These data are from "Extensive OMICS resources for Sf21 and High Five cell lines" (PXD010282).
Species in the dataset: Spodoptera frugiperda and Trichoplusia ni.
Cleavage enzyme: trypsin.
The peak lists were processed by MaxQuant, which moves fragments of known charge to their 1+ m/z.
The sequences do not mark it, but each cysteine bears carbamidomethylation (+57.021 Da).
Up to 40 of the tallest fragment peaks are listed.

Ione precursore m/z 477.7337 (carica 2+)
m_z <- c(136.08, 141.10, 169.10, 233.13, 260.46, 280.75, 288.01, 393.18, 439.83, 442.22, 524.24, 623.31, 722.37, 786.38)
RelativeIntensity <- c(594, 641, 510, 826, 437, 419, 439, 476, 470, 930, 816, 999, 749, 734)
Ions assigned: {"y4": 524.24, "y5": 623.31, "y6": 786.38, "y7++": 442.22, "b2": 169.10, "a2": 141.10, "imm(Y)": 136.08}
Likeliest peptide: APYVTEM[+15.9949]K
How sure: 0.99
Molecular formula: C42H67N9O14S
Precursor mass error: +0.0 ppm
Share of listed intensity explained: 58%
Bonds covered: 4 of 7